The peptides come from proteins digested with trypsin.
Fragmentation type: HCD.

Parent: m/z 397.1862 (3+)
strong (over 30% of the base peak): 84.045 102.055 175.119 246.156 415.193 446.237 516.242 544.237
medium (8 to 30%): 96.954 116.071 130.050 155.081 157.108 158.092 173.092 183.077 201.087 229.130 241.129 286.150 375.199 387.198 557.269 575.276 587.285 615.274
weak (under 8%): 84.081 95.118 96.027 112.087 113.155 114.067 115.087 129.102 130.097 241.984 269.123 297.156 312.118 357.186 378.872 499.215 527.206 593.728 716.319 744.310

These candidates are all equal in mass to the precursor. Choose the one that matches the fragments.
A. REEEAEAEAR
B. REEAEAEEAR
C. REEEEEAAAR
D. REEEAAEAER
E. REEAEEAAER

(A)

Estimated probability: 0.99
Annotated peaks: {"y1": 175.119, "y2": 246.156, "y3": 375.199, "y4": 446.237, "y5": 575.276, "b2": 286.150, "b3": 415.193, "b4": 544.237, "b5": 615.274, "b6": 744.310, "y1-H2O": 157.108, "y1-NH3": 158.092, "y2-NH3": 229.130, "y3-H2O": 357.186, "y5-H2O": 557.269, "b2-NH3": 269.123, "b4-NH3": 527.206, "b9-H2O²⁺": 499.215, "a3": 387.198, "a4": 516.242, "a6": 716.319, "int EA-CO": 173.092, "int EA-H2O": 183.077, "int EA": 201.087, "E-H2O immonium": 84.045, "E immonium": 102.055, "R-NH3 immonium": 112.087}